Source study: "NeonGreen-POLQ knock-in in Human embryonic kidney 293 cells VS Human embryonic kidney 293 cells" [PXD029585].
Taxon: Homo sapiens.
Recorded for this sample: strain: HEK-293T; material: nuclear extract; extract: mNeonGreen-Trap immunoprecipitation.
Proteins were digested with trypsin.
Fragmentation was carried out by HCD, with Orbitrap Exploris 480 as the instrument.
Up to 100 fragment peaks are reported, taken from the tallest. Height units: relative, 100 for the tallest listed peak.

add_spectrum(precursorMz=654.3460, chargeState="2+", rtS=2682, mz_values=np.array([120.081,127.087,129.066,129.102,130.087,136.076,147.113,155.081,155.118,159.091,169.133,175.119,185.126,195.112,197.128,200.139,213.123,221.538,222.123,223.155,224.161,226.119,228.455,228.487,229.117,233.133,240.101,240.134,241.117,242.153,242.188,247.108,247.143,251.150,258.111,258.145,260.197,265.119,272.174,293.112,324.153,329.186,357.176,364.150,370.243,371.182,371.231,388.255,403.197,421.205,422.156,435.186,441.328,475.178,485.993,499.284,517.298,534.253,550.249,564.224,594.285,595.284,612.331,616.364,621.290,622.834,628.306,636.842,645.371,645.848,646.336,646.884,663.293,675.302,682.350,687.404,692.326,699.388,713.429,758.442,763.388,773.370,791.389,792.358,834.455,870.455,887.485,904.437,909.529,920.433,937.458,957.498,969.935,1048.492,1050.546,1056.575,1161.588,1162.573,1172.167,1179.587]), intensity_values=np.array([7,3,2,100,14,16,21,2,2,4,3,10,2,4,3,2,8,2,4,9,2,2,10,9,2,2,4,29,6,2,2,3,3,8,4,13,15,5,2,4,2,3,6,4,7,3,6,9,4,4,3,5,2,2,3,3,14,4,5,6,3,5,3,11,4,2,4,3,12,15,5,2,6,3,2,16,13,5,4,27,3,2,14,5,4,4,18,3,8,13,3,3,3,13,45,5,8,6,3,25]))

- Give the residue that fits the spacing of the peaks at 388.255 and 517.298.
  The gap is 129.043, which matches glutamate (E), residue mass 129.043.

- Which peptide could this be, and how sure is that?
  KEYEAAVEQLK
Confidence: 0.99

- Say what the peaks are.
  [(129.102, "y1-H2O"), (130.087, "y1-NH3"), (136.076, "immonium Y"), (147.113, "y1"), (229.117, "internal VE"), (240.134, "b2-H2O"), (241.117, "b2-NH3"), (242.188, "y2-H2O"), (258.111, "internal EQ"), (258.145, "b2"), (260.197, "y2"), (265.119, "internal EY-CO"), (293.112, "internal EY"), (357.176, "internal VEQ"), (364.150, "internal YEA"), (370.243, "y3-H2O"), (371.231, "y3-NH3"), (388.255, "y3"), (403.197, "b3-H2O"), (421.205, "b3"), (422.156, "internal EYE"), (435.186, "internal YEAA"), (499.284, "y4-H2O"), (517.298, "y4"), (550.249, "b4"), (616.364, "y5"), (621.290, "b5"), (675.302, "b6-NH3"), (687.404, "y6"), (692.326, "b6"), (758.442, "y7"), (791.389, "b7"), (870.455, "y8-NH3"), (887.485, "y8"), (920.433, "b8"), (1048.492, "b9"), (1050.546, "y9"), (1161.588, "b10"), (1162.573, "y10-NH3"), (1179.587, "y10")]